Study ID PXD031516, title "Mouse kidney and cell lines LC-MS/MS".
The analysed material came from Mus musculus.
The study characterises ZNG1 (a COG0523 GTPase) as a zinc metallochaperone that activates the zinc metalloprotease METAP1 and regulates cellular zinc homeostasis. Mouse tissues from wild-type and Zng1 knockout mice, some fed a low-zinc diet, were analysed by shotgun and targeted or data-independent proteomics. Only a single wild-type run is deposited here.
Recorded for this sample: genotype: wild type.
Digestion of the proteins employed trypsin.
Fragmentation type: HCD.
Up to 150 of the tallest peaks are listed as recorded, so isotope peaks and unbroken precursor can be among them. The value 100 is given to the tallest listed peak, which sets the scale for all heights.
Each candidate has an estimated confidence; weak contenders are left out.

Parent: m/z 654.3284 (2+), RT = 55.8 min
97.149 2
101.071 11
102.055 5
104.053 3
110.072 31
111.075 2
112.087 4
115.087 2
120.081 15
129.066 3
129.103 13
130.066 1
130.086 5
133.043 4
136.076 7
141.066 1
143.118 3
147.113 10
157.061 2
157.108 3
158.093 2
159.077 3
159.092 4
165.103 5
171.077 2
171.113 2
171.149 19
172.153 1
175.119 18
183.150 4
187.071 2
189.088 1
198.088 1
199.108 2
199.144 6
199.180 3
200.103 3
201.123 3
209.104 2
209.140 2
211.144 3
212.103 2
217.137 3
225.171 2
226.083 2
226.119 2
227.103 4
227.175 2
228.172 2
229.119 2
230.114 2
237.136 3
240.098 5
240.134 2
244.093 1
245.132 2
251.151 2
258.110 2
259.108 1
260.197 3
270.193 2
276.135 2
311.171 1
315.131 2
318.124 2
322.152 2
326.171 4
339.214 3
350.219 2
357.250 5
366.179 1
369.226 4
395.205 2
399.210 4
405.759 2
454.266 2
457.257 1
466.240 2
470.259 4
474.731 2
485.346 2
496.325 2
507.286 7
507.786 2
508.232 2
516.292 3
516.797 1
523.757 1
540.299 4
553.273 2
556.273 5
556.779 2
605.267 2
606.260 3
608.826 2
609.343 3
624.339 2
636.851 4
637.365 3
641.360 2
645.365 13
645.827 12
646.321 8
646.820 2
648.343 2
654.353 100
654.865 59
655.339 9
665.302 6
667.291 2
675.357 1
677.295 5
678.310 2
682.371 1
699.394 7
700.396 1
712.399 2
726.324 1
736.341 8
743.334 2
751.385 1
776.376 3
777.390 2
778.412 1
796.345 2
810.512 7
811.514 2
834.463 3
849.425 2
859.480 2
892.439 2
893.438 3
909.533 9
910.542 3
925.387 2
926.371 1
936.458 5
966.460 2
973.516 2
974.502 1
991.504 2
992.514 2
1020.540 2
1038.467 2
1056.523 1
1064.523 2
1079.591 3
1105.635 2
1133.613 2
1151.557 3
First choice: RLLEEAFNC[Carbamidomethyl]R [99%]
Error: -2.3 ppm
Protein match: Thimet oligopeptidase (Thop1, Q8C1A5)
Species: Mus musculus
Precursor neutral mass: 1306.642 Da
Residues the ladder does not order: none
Fragment matches:
102.055: imm E
112.087: imm R-NH3
120.081: imm F
133.043: imm C(cam)
157.108: y1-H2O
158.093: y1-NH3
175.119: y1
270.193: b2
318.124: y2-NH3
624.339: b5-NH3
641.360: b5
645.827: parent-NH3²⁺
667.291: y5
712.399: b6
796.345: y6
859.480: b7
925.387: y7
973.516: b8
1038.467: y8
1151.557: y9